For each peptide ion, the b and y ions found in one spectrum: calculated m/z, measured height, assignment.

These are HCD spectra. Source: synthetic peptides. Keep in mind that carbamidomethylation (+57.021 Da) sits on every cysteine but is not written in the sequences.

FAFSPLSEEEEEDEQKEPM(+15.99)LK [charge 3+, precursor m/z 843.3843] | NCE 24
219.113|54% [b2]
366.181|20% [b3]
445.244|1% [y7++]
453.213|20% [b4]
504.285|14% [y4]
550.266|1% [b5]
633.328|4% [y5]
663.350|2% [b6]
696.322|2% [y11++]
760.843|1% [y12++]
761.423|2% [y6]
825.364|4% [y13++]
889.481|1% [y7]
889.885|5% [y14++]
933.401|16% [y15++]
989.944|8% [y16++]
1018.524|2% [y8]
1038.470|100% [y17++]
1081.986|42% [y18++]
1155.520|43% [y19++]
1191.039|7% [y20++]
1191.520|9% [b20++]

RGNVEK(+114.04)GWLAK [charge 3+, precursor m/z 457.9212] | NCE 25
147.113|28% [y1]
218.150|34% [y2]
278.646|3% [b5++]
328.173|26% [b3]
331.234|17% [y3]
399.714|23% [b6++]
408.740|19% [y6++]
427.241|67% [b4]
473.261|5% [y7++]
517.313|14% [y4]
521.265|11% [b8++]
522.795|3% [y8++]
556.284|51% [b5]
574.335|100% [y5]
577.807|13% [b9++]
613.325|15% [b10++]
798.422|4% [b6]
816.473|35% [y6]
855.443|3% [b7]
945.515|7% [y7]
1041.522|2% [b8]

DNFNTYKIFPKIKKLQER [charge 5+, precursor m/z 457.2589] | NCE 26
175.119|18% [y1]
230.077|61% [b2]
273.156|11% [y4++]
305.531|14% [y7+++]
337.203|11% [y5++]
380.580|89% [y9+++]
429.603|71% [y10+++]
432.220|11% [y3]
467.298|75% [y11+++]
545.304|50% [y4]
564.350|36% [y13+++]
570.367|100% [y9++]
598.033|89% [y14+++]
636.047|86% [y15+++]
643.901|25% [y10++]
700.443|36% [y11++]

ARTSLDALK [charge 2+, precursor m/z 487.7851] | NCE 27
147.113|77% [y1]
228.146|4% [b2]
260.197|25% [y2]
322.672|4% [b6++]
329.193|1% [b3]
331.234|51% [y3]
358.190|14% [b7++]
414.732|2% [b8++]
446.261|3% [y4]
529.309|4% [b5]
644.336|100% [b6]
646.377|2% [y6]
715.373|100% [b7]
747.425|8% [y7]
828.457|91% [b8]

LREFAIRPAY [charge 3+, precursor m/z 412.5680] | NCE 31
182.081|97% [y1]
200.121|2% [b3++]
253.118|6% [y2]
270.192|22% [b2]
309.174|2% [b5++]
310.182|31% [y5++]
350.171|26% [y3]
399.235|40% [b3]
443.767|50% [b7++]
492.293|19% [b8++]
506.272|74% [y4]
527.811|95% [b9++]
546.303|56% [b4]
561.806|12% [y9++]
617.341|46% [b5]
619.356|100% [y5]
690.393|27% [y6]
730.425|7% [b6]

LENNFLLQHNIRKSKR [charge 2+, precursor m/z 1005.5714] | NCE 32
175.119|100% [y1]
243.134|6% [b2]
303.214|7% [y2]
357.177|4% [b3]
390.246|12% [y3]
471.220|8% [b4]
518.341|21% [y4]
519.818|3% [y8++]
583.847|4% [y9++]
618.288|14% [b5]
640.389|7% [y10++]
674.442|3% [y5]
696.931|4% [y11++]
731.372|6% [b6]
770.465|9% [y12++]
787.526|3% [y6]
810.952|4% [b13++]
854.468|3% [b14++]
884.508|58% [y14++]
901.569|4% [y7]
918.516|13% [b15++]
949.029|5% [y15++]
972.515|3% [b8]
1038.628|7% [y8]
1109.574|4% [b9]
1166.687|5% [y9]
1223.617|4% [b10]
1279.771|3% [y10]
1336.701|3% [b11]
1492.802|4% [b12]
1836.024|12% [b15]

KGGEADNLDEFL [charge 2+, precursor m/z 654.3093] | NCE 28
132.102|13% [y1]
279.170|45% [y2]
336.651|2% [b7++]
372.188|3% [b4]
393.193|3% [b8++]
408.213|1% [y3]
443.225|2% [b5]
450.707|10% [b9++]
515.228|10% [b10++]
558.252|5% [b6]
588.762|2% [b11++]
672.295|9% [b7]
785.379|18% [b8]
900.406|27% [b9]
1029.448|100% [b10]
1176.517|16% [b11]

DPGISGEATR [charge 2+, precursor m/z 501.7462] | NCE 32
175.119|7% [y1]
213.087|25% [b2]
270.108|51% [b3]
276.167|1% [y2]
347.204|6% [y3]
383.193|6% [b4]
444.233|13% [y9++]
470.225|4% [b5]
476.246|3% [y4]
533.268|20% [y5]
620.300|100% [y6]
733.384|11% [y7]
790.405|31% [y8]